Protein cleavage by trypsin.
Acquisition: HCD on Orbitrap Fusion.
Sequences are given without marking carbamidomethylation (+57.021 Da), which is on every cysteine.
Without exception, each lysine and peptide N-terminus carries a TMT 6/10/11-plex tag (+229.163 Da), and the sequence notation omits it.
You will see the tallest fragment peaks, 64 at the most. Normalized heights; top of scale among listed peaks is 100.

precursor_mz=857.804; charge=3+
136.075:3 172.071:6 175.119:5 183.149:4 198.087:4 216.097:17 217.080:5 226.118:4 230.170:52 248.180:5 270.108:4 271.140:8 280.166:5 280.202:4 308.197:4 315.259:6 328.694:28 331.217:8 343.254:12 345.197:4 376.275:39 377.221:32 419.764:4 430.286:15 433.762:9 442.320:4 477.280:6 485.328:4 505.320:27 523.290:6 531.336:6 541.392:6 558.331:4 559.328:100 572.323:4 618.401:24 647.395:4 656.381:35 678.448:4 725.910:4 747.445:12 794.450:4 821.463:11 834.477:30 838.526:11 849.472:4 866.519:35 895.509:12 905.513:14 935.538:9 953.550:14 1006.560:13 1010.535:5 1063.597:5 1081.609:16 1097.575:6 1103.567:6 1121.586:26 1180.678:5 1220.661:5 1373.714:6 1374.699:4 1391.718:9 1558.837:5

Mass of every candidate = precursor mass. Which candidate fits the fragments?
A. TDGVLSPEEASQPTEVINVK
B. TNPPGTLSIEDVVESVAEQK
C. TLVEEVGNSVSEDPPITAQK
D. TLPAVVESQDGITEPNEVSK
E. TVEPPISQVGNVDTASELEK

Choose E, TVEPPISQVGNVDTASELEK. Ion types: b and y; matched: 3 for A, 2 for B, 2 for C, 2 for D and 18 for E.

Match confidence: firm
Explained peaks: 172.071 int. GN | 198.087 int. SQ-H2O | 216.097 int. SQ | 217.080 int. DT | 230.170 tag ion | 271.140 int. VGN | 308.197 int. PPI | 331.217 b1 | 376.275 y1 | 430.286 b2 | 505.320 y2 | 523.290 int. PPISQ | 531.336 a3 | 559.328 b3 | 618.401 y3 | 656.381 b4 | 747.445 y4 | 834.477 y5 | 838.526 a6 | 866.519 b6 | 905.513 y6 | 935.538 b7-H2O | 953.550 b7 | 1006.560 y7 | 1063.597 b8-H2O | 1081.609 b8 | 1103.567 y8-H2O | 1121.586 y8 | 1180.678 b9 | 1220.661 y9 | 1373.714 y11-H2O | 1374.699 y11-NH3 | 1391.718 y11